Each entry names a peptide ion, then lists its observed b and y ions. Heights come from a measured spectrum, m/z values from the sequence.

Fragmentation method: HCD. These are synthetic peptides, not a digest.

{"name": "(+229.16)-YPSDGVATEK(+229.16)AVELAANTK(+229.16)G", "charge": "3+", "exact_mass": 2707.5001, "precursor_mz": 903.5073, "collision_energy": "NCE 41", "mz": [393.234, 433.297, 534.345, 577.318, 648.388, 692.345, 719.425, 749.367, 753.914, 789.432, 790.462, 838.967, 845.001, 848.435, 919.472, 931.043, 960.030, 1009.088, 1031.067, 1032.589, 1131.657, 1149.562, 1158.644, 1202.694], "h": [1000, 290, 280, 50, 210, 510, 220, 120, 200, 150, 240, 80, 30, 140, 90, 60, 70, 130, 40, 150, 110, 60, 130, 70], "assignment": ["b1", "y2", "y3", "b3", "y4", "b4", "y5", "b5", "b10^2", "b11^2", "y6", "b12^2", "y12^2", "b6", "b7", "y14^2", "b14^2", "y16^2", "b16^2", "y8", "y9", "b9", "y19^2", "y10"]}

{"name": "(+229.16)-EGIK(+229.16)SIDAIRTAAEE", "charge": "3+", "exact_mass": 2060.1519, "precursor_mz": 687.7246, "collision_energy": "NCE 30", "mz": [148.060, 277.103, 348.140, 359.213, 416.234, 443.792, 487.308, 529.318, 543.850, 601.363, 636.882, 676.326, 693.424, 766.928, 789.410, 851.980, 860.447, 975.474, 1175.590], "h": [100, 40, 20, 150, 30, 150, 90, 50, 150, 1000, 150, 30, 80, 40, 20, 100, 360, 70, 30], "assignment": ["y1", "y2", "y3", "b1", "b2", "b4^2", "b5^2", "b3", "b6^2", "b7^2", "b8^2", "y6", "b9^2", "y12^2", "y7", "y14^2", "y8", "y9", "y11"]}

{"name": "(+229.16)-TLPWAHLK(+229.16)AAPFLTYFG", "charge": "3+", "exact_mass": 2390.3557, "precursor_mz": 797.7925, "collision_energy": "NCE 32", "mz": [223.108, 331.218, 386.171, 444.302, 468.269, 524.811, 703.440, 727.434, 738.958, 774.477, 798.471, 844.424, 896.537, 953.079, 1003.603], "h": [230, 40, 30, 150, 160, 70, 140, 40, 180, 500, 1000, 30, 100, 60, 70], "assignment": ["y2", "b1", "y3", "b2", "b6^2", "b7^2", "b8^2", "b4", "b9^2", "b10^2", "b5", "y7", "b12^2", "b13^2", "b14^2"]}

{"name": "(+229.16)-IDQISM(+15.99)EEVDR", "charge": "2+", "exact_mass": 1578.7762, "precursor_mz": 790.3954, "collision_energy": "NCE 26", "mz": [175.119, 290.146, 343.254, 389.214, 458.281, 518.257, 586.340, 647.299, 699.424, 786.456, 794.335, 881.367, 933.491, 994.451, 1062.534, 1122.510, 1191.576, 1237.536, 1290.645, 1405.672], "h": [1000, 50, 380, 250, 940, 230, 170, 40, 280, 130, 20, 150, 60, 60, 140, 440, 190, 280, 80, 510], "assignment": ["y1", "y2", "b1", "y3", "b2", "y4", "b3", "y5", "b4", "b5", "y6", "y7", "b6", "y8", "b7", "y9", "b8", "y10", "b9", "b10"]}

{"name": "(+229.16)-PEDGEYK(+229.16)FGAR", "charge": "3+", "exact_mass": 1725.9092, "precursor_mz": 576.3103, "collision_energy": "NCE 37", "mz": [175.119, 246.156, 303.178, 404.256, 450.246, 456.266, 485.787, 550.309, 571.292, 578.819, 628.314, 636.333, 639.343, 700.854, 712.877, 741.387, 757.357, 776.906, 807.504, 970.567, 1156.631, 1271.658, 1400.701], "h": [330, 10, 30, 30, 50, 90, 220, 20, 470, 1000, 80, 180, 330, 50, 100, 230, 170, 470, 20, 30, 30, 20, 20], "assignment": ["y1", "y2", "y3", "y5^2", "y4", "b2", "y6^2", "y7^2", "b3", "y8^2", "b4", "y9^2", "b7^2", "y10^2", "b8^2", "b9^2", "b5", "b10^2", "y5", "y6", "y8", "y9", "y10"]}

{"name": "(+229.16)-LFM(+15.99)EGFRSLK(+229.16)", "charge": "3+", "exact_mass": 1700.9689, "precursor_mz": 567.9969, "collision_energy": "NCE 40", "mz": [245.184, 343.254, 366.750, 376.276, 440.284, 468.795, 489.360, 490.323, 533.316, 563.799, 576.392, 637.358, 680.368, 766.401, 823.422], "h": [10, 480, 20, 570, 40, 1000, 330, 280, 150, 30, 660, 80, 70, 70, 50], "assignment": ["y2^2", "b1", "y4^2", "y1", "y5^2", "y6^2", "y2", "b2", "y7^2", "b7^2", "y3", "b3", "y9^2", "b4", "b5"]}

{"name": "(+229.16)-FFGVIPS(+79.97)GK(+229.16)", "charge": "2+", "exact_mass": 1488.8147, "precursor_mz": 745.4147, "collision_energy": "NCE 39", "mz": [376.276, 377.239, 433.297, 524.307, 581.328, 680.397, 793.481], "h": [190, 530, 260, 230, 640, 1000, 540], "assignment": ["y1", "b1", "y2", "b2", "b3", "b4", "b5"]}

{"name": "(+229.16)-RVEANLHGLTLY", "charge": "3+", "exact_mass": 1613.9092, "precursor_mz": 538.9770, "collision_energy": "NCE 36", "mz": [182.081, 193.639, 295.165, 307.695, 400.235, 456.777, 525.306, 553.817, 610.359, 614.382, 660.883, 685.419, 717.425, 799.462, 912.546, 1049.605], "h": [120, 10, 60, 20, 200, 710, 370, 1000, 190, 20, 40, 10, 10, 160, 280, 10], "assignment": ["y1", "b1^2", "y2", "b3^2", "b5^2", "b6^2", "b7^2", "b8^2", "b9^2", "b3", "b10^2", "b4", "b11^2", "b5", "b6", "b7"]}

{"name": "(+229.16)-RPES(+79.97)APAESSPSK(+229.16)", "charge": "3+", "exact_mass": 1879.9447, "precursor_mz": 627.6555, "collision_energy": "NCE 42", "mz": [193.639, 242.166, 280.684, 306.687, 324.200, 376.276, 386.271, 463.308, 509.750, 516.282, 560.361, 574.271, 612.367, 647.393, 734.425, 863.467, 934.504, 1031.557], "h": [30, 20, 300, 420, 20, 400, 160, 530, 30, 20, 1000, 30, 50, 250, 260, 80, 60, 90], "assignment": ["b1^2", "b2^2", "y3^2", "b3^2", "y4^2", "y1", "b1", "y2", "b7^2", "y8^2", "y3", "b8^2", "b3", "y4", "y5", "y6", "y7", "y8"]}

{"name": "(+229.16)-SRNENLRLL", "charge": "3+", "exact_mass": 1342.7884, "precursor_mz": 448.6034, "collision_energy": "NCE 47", "mz": [132.102, 237.155, 245.186, 294.177, 317.202, 358.698, 401.287, 415.720, 472.262, 514.371, 587.346, 628.414, 716.389, 757.457, 830.432, 871.500, 943.516], "h": [270, 250, 110, 130, 400, 600, 310, 1000, 220, 180, 30, 170, 60, 70, 110, 70, 50], "assignment": ["y1", "b2^2", "y2", "b3^2", "b1", "b4^2", "y3", "b5^2", "b6^2", "y4", "b3", "y5", "b4", "y6", "b5", "y7", "b6"]}